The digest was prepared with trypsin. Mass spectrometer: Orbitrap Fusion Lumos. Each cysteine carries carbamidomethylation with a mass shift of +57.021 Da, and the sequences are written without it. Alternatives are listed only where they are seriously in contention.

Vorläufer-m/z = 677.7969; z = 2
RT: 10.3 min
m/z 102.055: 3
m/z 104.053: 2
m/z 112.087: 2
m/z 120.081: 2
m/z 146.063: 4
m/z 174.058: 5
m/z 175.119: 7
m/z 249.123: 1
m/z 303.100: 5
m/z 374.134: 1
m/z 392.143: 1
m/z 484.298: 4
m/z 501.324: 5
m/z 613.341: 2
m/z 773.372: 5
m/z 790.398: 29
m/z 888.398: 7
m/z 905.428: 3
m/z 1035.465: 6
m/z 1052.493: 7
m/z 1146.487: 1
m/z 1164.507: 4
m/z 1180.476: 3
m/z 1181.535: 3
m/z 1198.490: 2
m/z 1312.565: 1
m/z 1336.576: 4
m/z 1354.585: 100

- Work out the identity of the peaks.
  imm(E) (102.055) | imm(M) (104.053) | imm(R-NH3) (112.087) | imm(F) (120.081) | a1 (146.063) | b1 (174.058) | y1 (175.119) | b2 (303.100) | int(EFD-H2O) (374.134) | int(EFD) (392.143) | y4-NH3 (484.298) | y4 (501.324) | y5-NH3 (613.341) | y6-NH3 (773.372) | y6 (790.398) | y7-NH3 (888.398) | y7 (905.428) | y8-NH3 (1035.465) | y8 (1052.493) | y9-NH3 (1164.507) | b9 (1180.476) | y9 (1181.535) | p (1354.585)

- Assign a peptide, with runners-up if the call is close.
  (ac)-MEFDCEGLRR
Chance of being right: 99%

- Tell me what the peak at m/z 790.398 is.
  It is y6 at m/z 790.398: the last 6 residues (CEGLRR), charge 1+.

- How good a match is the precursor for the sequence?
  Calc. m/z 677.7976, error -1.0 ppm.

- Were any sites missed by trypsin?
  Uncut after R9; total 1.

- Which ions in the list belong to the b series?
  b1, b2 and b9.